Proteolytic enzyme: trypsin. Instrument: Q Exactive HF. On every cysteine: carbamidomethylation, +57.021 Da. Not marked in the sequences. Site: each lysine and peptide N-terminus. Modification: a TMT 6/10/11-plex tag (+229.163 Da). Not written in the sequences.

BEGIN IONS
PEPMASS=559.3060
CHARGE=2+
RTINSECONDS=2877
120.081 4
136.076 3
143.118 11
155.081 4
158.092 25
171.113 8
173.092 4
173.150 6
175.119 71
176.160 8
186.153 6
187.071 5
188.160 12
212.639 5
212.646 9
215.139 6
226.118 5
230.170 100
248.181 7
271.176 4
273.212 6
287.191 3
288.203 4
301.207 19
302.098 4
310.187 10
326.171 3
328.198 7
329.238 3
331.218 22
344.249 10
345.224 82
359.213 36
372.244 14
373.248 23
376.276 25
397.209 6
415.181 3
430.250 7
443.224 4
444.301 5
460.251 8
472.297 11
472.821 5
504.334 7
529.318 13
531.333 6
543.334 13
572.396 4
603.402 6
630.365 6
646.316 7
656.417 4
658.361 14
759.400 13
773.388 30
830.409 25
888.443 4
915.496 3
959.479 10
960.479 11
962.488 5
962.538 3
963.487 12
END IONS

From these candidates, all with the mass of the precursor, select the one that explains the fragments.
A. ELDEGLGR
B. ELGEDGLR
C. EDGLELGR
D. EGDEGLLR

B
The b and y ions that match come to 7 for A, 12 for B, 5 for C and 5 for D.

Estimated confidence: very strong, 99%
Labelled peaks: 143.118: internal LG-CO, 158.092: y1-NH3, 171.113: internal LG, 175.119: y1, 187.071: internal GE, 230.170: tag ion, 271.176: y2-NH3, 288.203: y2, 302.098: internal GED, 328.198: y3-NH3, 331.218: a1, 345.224: y3, 359.213: b1, 415.181: internal LGED, 443.224: y4-NH3, 444.301: a2, 460.251: y4, 472.297: b2, 529.318: b3, 630.365: a4, 646.316: y6, 658.361: b4, 759.400: y7, 773.388: b5, 830.409: b6